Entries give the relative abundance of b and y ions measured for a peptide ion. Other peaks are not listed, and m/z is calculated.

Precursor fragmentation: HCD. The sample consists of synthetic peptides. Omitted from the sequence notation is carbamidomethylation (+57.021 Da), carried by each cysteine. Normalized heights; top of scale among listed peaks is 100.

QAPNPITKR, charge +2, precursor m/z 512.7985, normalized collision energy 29
175.119 [9%] = y1
200.103 [20%] = b2
297.156 [1%] = b3
303.214 [1%] = y2
307.703 [6%] = y5(2+)
364.724 [4%] = y6(2+)
404.262 [9%] = y3
413.251 [99%] = y7(2+)
448.769 [8%] = y8(2+)
517.346 [2%] = y4
614.398 [57%] = y5
728.441 [8%] = y6
825.494 [100%] = y7
896.531 [1%] = y8

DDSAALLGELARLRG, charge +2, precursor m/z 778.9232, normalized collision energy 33
231.061 [3%] = b2
232.140 [1%] = y2
318.093 [5%] = b3
345.224 [3%] = y3
389.130 [7%] = b4
407.748 [1%] = y7(2+)
436.259 [2%] = y8(2+)
460.167 [17%] = b5
492.801 [3%] = y9(2+)
501.326 [1%] = y4
549.343 [3%] = y10(2+)
572.363 [1%] = y5
573.251 [9%] = b6
584.862 [4%] = y11(2+)
620.380 [3%] = y12(2+)
663.896 [100%] = y13(2+)
685.447 [4%] = y6
686.336 [3%] = b7
721.410 [58%] = y14(2+)
741.407 [10%] = b14(2+)
743.357 [1%] = b8
814.489 [1%] = y7
871.511 [6%] = y8
984.595 [3%] = y9
1097.679 [2%] = y10
1168.716 [1%] = y11
1212.622 [1%] = b12

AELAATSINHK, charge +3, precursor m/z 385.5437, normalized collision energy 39
147.113 [28%] = y1
201.087 [100%] = b2
284.172 [88%] = y2
299.669 [6%] = y5(2+)
314.171 [24%] = b3
350.193 [8%] = y6(2+)
385.208 [18%] = b4
385.711 [9%] = y7(2+)
398.215 [69%] = y3
511.299 [29%] = y4
598.331 [61%] = y5
699.378 [43%] = y6
770.416 [26%] = y7
841.453 [20%] = y8

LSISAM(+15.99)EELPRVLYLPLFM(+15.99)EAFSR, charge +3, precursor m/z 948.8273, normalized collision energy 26
175.119 [19%] = y1
201.123 [32%] = b2
314.207 [8%] = b3
401.239 [6%] = b4
472.277 [22%] = b5
480.257 [9%] = y4
557.273 [67%] = y9(2+)
613.816 [7%] = y10(2+)
622.321 [8%] = b11(2+)
671.855 [24%] = b12(2+)
728.397 [25%] = b13(2+)
801.423 [9%] = y13(2+)
809.929 [28%] = b14(2+)
866.471 [12%] = b15(2+)
903.403 [16%] = y7
928.000 [36%] = y15(2+)
984.542 [21%] = y16(2+)
990.481 [12%] = b9
1016.487 [10%] = y8
1049.064 [12%] = y17(2+)
1113.540 [100%] = y9
1187.103 [23%] = y19(2+)
1222.621 [24%] = y20(2+)
1226.624 [12%] = y10
1266.137 [46%] = y21(2+)
1322.679 [13%] = y22(2+)
1366.195 [12%] = y23(2+)
1731.935 [9%] = b15

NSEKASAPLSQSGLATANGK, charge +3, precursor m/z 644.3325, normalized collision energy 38
147.113 [27%] = y1
202.082 [29%] = b2
204.134 [61%] = y2
230.114 [3%] = b4(2+)
318.177 [31%] = y3
331.125 [18%] = b3
344.667 [4%] = b7(2+)
389.214 [25%] = y4
393.193 [27%] = b8(2+)
490.262 [37%] = y5
493.251 [4%] = b10(2+)
530.257 [21%] = b5
561.299 [40%] = y6
617.289 [16%] = b6
674.383 [14%] = y7
688.326 [100%] = b7
731.405 [29%] = y8
785.379 [3%] = b8
818.437 [32%] = y9
898.463 [18%] = b9
946.495 [3%] = y10
985.495 [4%] = b10
1033.527 [7%] = y11

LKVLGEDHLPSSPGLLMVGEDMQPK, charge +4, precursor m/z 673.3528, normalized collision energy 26
147.113 [4%] = y1
242.186 [4%] = b2
244.166 [22%] = y2
341.255 [2%] = b3
372.224 [3%] = y3
452.216 [13%] = y8(2+)
477.593 [2%] = b14(3+)
503.265 [8%] = y4
515.287 [3%] = b15(3+)
517.736 [6%] = y9(2+)
552.982 [12%] = b16(3+)
574.278 [3%] = y10(2+)
596.662 [5%] = b17(3+)
618.292 [10%] = y5
638.848 [5%] = b12(2+)
659.331 [7%] = y12(2+)
715.886 [28%] = b14(2+)
727.350 [2%] = y20(3+)
747.334 [14%] = y6
772.428 [82%] = b15(2+)
804.356 [86%] = y7
817.075 [2%] = y23(3+)
828.970 [100%] = b16(2+)
843.415 [4%] = y16(2+)
894.490 [35%] = b17(2+)
903.424 [33%] = y8
944.024 [3%] = b18(2+)
1005.573 [4%] = b9
1034.464 [13%] = y9
1094.570 [5%] = b21(2+)

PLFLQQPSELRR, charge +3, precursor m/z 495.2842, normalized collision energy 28
175.119 [2%] = y1
211.144 [13%] = b2
222.656 [1%] = y3(2+)
331.220 [1%] = y2
358.213 [4%] = b3
379.219 [2%] = y6(2+)
443.249 [2%] = y7(2+)
444.304 [1%] = y3
471.297 [1%] = b4
507.278 [9%] = y8(2+)
563.820 [19%] = y9(2+)
573.347 [1%] = y4
599.355 [1%] = b5
637.354 [100%] = y10(2+)
655.367 [1%] = b11(2+)
660.379 [1%] = y5
693.896 [36%] = y11(2+)
727.414 [1%] = b6
757.432 [2%] = y6
885.490 [1%] = y7
1013.549 [1%] = y8

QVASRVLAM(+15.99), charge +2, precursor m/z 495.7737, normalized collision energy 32
166.053 [67%] = y1
228.134 [9%] = b2
237.090 [46%] = y2
299.171 [3%] = b3
350.174 [2%] = y3
377.732 [2%] = b7(2+)
382.210 [2%] = y7(2+)
413.251 [4%] = b8(2+)
605.344 [4%] = y5
641.373 [4%] = b6
692.376 [24%] = y6
754.457 [12%] = b7
763.413 [100%] = y7
825.494 [7%] = b8
862.482 [7%] = y8